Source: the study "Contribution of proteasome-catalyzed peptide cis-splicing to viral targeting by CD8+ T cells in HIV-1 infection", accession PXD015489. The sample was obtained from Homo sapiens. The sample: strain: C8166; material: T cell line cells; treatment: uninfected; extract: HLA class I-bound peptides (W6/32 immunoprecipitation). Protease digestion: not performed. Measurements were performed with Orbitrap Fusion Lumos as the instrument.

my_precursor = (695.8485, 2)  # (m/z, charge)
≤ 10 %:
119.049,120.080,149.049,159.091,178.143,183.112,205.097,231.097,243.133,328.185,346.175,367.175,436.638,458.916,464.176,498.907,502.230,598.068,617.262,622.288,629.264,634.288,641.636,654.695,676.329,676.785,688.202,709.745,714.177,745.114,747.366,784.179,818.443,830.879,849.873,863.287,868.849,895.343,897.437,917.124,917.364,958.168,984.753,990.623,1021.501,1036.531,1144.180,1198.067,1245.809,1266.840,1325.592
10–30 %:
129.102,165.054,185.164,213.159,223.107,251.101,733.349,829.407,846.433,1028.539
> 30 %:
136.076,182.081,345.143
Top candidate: VLDYNAGLLSYY
Probability: 99%
Competing matches: none
Calculated monoisotopic mass: 1389.6816 Da; Error: +0.6 ppm; Share of listed intensity explained: 51%; Cleavages seen: 7 of 11; From protein: Oxysterol-binding protein-related protein 9 (OSBPL9, Q96SU4); Location: 25-36; Species: Homo sapiens; Observed mass: 1389.682 Da; Stretches of unproven order: V1-L2, Y4-A6, L9-S10
Peak labels:
136.08 immonium Y
182.08 y1
185.16 a2
213.16 b2
223.11 int(SY-CO)
251.10 int(SY)
328.19 b3
345.14 y2
464.18 int(DYNA)
676.33 b6
733.35 b7
818.44 a8
829.41 b8-NH3
846.43 b8
1028.54 b10-H2O